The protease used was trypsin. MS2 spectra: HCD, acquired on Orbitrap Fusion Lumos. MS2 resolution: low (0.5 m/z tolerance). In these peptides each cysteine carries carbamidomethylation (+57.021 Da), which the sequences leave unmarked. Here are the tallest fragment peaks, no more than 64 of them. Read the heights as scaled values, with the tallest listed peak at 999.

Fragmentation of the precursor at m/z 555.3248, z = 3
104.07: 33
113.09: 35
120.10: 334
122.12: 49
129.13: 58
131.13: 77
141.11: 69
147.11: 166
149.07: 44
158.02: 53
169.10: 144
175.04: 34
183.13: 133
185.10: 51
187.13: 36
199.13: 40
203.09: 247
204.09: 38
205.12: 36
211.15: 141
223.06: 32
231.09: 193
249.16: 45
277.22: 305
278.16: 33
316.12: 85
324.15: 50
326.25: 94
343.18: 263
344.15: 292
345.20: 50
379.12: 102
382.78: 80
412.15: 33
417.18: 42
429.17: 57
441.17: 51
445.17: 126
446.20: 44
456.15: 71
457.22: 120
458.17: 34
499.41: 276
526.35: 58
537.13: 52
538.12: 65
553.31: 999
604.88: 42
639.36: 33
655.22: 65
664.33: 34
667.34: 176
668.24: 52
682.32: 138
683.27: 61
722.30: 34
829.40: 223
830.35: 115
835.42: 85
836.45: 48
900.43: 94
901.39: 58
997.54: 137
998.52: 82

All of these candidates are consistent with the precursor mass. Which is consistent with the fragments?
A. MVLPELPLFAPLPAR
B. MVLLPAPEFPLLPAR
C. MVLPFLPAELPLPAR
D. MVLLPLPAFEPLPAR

Candidate D. b and y ions matched in the spectrum: 9 for A, 8 for B, 9 for C and 15 for D.

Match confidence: 0.99
Assignments:
| m/z | ion |
|---|---|
| 120.10 | imm(F) |
| 158.02 | y1-NH3 |
| 175.04 | y1 |
| 203.09 | a2 |
| 231.09 | b2 |
| 277.22 | y5 2+ |
| 316.12 | a3 |
| 343.18 | y3 |
| 344.15 | b3 |
| 382.78 | b7 2+ |
| 456.15 | y4 |
| 457.22 | b4 |
| 458.17 | b4 iso1 |
| 499.41 | y9 2+ |
| 553.31 | y5 |
| 639.36 | a6 |
| 664.33 | y6-H2O |
| 667.34 | b6 |
| 668.24 | b6 iso1 |
| 682.32 | y6 |
| 683.27 | y6 iso1 |
| 829.40 | y7 |
| 830.35 | y7 iso1 |
| 835.42 | b8 |
| 836.45 | b8 iso1 |
| 900.43 | y8 |
| 901.39 | y8 iso1 |
| 997.54 | y9 |
| 998.52 | y9 iso1 |